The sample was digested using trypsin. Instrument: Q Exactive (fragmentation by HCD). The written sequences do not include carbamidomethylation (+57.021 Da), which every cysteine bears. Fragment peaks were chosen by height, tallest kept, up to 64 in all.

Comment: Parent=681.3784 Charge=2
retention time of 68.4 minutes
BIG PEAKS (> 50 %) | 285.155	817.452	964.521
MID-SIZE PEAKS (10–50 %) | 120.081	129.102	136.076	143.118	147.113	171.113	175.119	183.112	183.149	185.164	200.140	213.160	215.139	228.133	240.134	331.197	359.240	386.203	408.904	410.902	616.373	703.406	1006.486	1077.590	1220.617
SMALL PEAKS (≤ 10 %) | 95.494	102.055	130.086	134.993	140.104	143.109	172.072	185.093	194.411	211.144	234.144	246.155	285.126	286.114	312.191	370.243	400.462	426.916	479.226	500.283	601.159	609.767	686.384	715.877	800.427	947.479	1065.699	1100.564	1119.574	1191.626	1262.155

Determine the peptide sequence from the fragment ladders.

The neutral mass calculated from the precursor m/z 681.3784 and charge 2+ is 1360.742 Da.

y fragments, read from the C-terminus, starting with one water and one proton (19.018):
y1 175.119: +156.101 = R
y2 246.155: +71.036 = A
y3 359.240: +113.085 = L/I
y(n) 616.373: +257.133 = tentatively A + W, or E + K, or R + T, order unknown
y(n) 703.406: +87.033 = S
y(n) 817.452: +114.046 = N
y(n) 964.521: +147.069 = F
y(n) 1077.590: +113.069 = L/I
Delta (MH+ - last y): 284.16 = tentatively Q + R, order unknown

b fragments, read from the N-terminus, starting with one proton (1.007):
b2 171.113: +170.106 = tentatively A + V, or G + L/I, order unknown
b3 285.155: +114.042 = N

Sequence with mass gaps: [170.106]NLFNS[257.133]LAR. L stands for leucine or isoleucine, which have the same mass.

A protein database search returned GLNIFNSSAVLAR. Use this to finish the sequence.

Gap 170.106 -> GL (170.106)
Gap 257.133 -> SAV (257.138)
Its calculated mass is 1360.746 Da, and the precursor gives 1360.742.

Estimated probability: 99%
Annotation: {"y1": 175.12, "y2": 246.16, "y3": 359.24, "y6": 616.37, "y7": 703.41, "y8": 817.45, "y9": 964.52, "y10": 1077.59, "b2": 171.11, "b3": 285.16, "y7-NH3": 686.38, "y8-NH3": 800.43, "y9-NH3": 947.48, "a2": 143.12, "internal VL-CO": 185.16, "internal LN-CO": 200.14, "internal VL": 213.16, "internal LN": 228.13, "imm F": 120.08}